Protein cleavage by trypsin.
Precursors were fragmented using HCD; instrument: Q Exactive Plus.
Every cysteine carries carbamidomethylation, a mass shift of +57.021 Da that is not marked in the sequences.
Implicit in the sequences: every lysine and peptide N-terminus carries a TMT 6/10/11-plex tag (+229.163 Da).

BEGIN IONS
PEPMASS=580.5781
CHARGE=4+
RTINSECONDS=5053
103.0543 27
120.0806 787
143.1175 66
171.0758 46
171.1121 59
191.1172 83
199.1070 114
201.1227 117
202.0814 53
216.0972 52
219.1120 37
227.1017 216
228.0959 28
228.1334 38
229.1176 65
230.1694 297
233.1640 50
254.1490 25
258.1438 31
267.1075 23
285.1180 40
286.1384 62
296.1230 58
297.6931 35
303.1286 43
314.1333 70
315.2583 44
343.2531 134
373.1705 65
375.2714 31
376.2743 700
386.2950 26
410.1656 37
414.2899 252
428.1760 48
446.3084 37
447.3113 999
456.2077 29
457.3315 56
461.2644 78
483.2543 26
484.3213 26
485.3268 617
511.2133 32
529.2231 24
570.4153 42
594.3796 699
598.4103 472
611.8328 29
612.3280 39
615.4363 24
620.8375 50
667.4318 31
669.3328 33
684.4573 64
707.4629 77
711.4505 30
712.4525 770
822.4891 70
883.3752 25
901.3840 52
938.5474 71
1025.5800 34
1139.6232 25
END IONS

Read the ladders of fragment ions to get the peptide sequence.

Converting the precursor at m/z 580.5781 (4+) to neutral mass gives 2318.283 Da.

Starting from water plus a proton (19.018), the y series reads from the C-terminus:
y1 376.2743: +357.2565 = K(+229.16)
y2 447.3113: +71.0370 = A
y3 594.3796: +147.0683 = F
y4 707.4629: +113.0833 = L/I
y5 822.4891: +115.0262 = D
Last y ion to whole peptide (MH+): 1496.80 = a stretch of undetermined residues

b ions in order from the N-terminus, measured from a proton (1.007):
b1 343.2531: +342.2458 = L/I with the terminal +229.16
b2 414.2899: +71.0368 = A
b3 485.3268: +71.0369 = A
b4 598.4103: +113.0835 = L/I
b5 712.4525: +114.0422 = N
b7 938.5474: +226.0949 = a gap, perhaps E + P
b8 1025.5800: +87.0326 = S
b9 1139.6232: +114.0432 = N

From b 1139.6232, y 822.4891 and the neutral mass: 358.19 = a stretch of undetermined residues

Reading, N- to C-terminus: LAALN[226.0949]SN[358.19]DLFAK (unresolved stretches are given as masses). Any L could be I.

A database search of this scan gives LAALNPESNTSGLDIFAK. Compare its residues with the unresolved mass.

- PE: calculated 226.095, observed 226.0949
- TSGL: calculated 358.185, observed 358.19
Peptide mass: 2318.289 Da (calculated).

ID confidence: very high, 99%
Ions assigned:
120.0806,immonium F
143.1175,internal GL-CO
171.1121,internal GL
191.1172,internal FA-CO
199.1070,internal PE-CO
201.1227,internal LD-CO
202.0814,internal SN
216.0972,internal NT
219.1120,internal FA
227.1017,internal PE
228.1334,internal LN
229.1176,internal LD
230.1694,tag ion
258.1438,internal SGL
285.1180,internal SNT-H2O
286.1384,internal GLD
296.1230,internal PES-H2O
297.6931,y3++
303.1286,internal SNT
314.1333,internal PES
315.2583,a1
343.2531,b1
373.1705,internal SGLD
376.2743,y1
386.2950,a2
414.2899,b2
428.1760,internal NPES
447.3113,y2
457.3315,a3
485.3268,b3
529.2231,internal PESNT
570.4153,a4
594.3796,y3
598.4103,b4
684.4573,a5
707.4629,y4
712.4525,b5
822.4891,y5
938.5474,b7
1025.5800,b8
1139.6232,b9